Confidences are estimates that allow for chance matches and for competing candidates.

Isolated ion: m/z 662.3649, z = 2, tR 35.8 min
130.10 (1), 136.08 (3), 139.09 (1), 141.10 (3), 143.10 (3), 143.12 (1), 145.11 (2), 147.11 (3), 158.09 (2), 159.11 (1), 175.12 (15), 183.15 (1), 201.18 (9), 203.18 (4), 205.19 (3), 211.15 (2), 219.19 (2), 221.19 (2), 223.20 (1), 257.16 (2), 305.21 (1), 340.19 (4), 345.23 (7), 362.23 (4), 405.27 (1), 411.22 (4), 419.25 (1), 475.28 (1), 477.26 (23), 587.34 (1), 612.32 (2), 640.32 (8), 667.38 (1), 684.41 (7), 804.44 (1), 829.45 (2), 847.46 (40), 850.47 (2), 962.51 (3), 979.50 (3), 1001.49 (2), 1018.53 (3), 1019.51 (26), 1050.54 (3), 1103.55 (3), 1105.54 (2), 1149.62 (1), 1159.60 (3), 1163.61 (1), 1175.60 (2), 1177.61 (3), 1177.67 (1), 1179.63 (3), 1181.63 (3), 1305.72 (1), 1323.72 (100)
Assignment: [iTRAQ8plex]-GDYPLEAVR (confident, 99%)
PTMs: an iTRAQ 8-plex tag on the N-terminus
Molecular formula: C52[13C]7H94N15[15N]O18
Calculated monoisotopic mass: 1322.7137 Da
Mass error: +1.2 ppm
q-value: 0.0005
From protein: Pyruvate kinase PKM (PKM, P14618)
Taxon: Homo sapiens
Observed mass: 1322.715 Da
What each peak is:
136.08  immonium Y
158.09  y1-NH3
175.12  y1
257.16  y2-NH3
340.19  internal-PLE
345.23  y3
362.23  b1
411.22  internal-PLEA
477.26  b2
587.34  y5
612.32  a3
640.32  b3
667.38  y6-NH3
684.41  y6
829.45  y7-H2O
847.46  y7
850.47  b5
962.51  y8
979.50  b6
1050.54  b7
1149.62  b8
1323.72  p

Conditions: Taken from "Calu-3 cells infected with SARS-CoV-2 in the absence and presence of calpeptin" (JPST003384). The biological material was derived from Homo sapiens. The sample: strain: Calu-3; material: cells. Digestion was done with trypsin. Spectra were acquired on TripleTOF 5600.